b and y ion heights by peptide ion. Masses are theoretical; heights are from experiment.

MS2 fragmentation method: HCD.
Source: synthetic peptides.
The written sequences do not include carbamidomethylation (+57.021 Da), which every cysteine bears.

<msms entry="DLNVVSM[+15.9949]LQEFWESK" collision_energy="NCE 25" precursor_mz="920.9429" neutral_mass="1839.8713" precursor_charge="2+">
<mzs>147.113 229.118 234.145 343.161 363.187 442.230 541.298 549.267 696.335 825.378 888.450 953.436 1066.520 1300.588 1399.656</mzs>
<intensities>67 146 244 957 85 565 88 283 152 89 130 102 145 999 704</intensities>
<assignment>"y1" "b2" "y2" "b3" "y3" "b4" "b5" "y4" "y5" "y6" "b8" "y7" "y8" "y10" "y11"</assignment>
</msms>

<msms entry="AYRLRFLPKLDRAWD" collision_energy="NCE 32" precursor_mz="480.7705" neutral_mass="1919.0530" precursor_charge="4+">
<mzs>134.045 235.108 330.701 382.570 388.190 404.235 420.264 460.777 500.764 509.303 510.640 534.319 547.262 557.306 573.351 596.346 662.289 687.406 775.373</mzs>
<intensities>437 32 117 45 48 116 251 856 54 133 133 223 126 64 999 199 584 68 414</intensities>
<assignment>"y1" "b2" "b5^2" "b9^3" "y6^2" "b6^2" "b10^3" "b7^2" "y8^2" "b8^2" "b12^3" "b13^3" "y4" "y9^2" "b9^2" "b14^3" "y5" "b11^2" "y6"</assignment>
</msms>

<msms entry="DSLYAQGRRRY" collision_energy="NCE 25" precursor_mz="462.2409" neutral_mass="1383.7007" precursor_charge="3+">
<mzs>182.081 203.066 316.150 354.207 418.236 453.754 535.286 591.828 635.344</mzs>
<intensities>11 203 48 12 67 446 999 632 95</intensities>
<assignment>"y1" "b2" "b3" "y5^2" "y6^2" "y7^2" "y8^2" "y9^2" "y10^2"</assignment>
</msms>

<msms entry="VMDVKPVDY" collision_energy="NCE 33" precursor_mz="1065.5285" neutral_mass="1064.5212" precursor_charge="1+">
<mzs>182.081 231.116 297.108 346.143 396.177 445.212 493.229 573.307 621.324 670.359 720.393 769.428 835.420 884.455 966.460</mzs>
<intensities>14 145 31 999 12 133 238 27 145 50 41 29 12 70 7</intensities>
<assignment>"y1" "b2" "y2" "b3" "y3" "b4" "y4" "b5" "y5" "b6" "y6" "b7" "y7" "b8" "y8"</assignment>
</msms>

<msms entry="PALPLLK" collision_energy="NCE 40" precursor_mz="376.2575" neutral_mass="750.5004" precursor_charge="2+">
<mzs>147.113 169.097 260.197 282.181 373.281 379.234 470.334 654.455</mzs>
<intensities>655 999 579 728 156 399 524 79</intensities>
<assignment>"y1" "b2" "y2" "b3" "y3" "b4" "y4" "y6"</assignment>
</msms>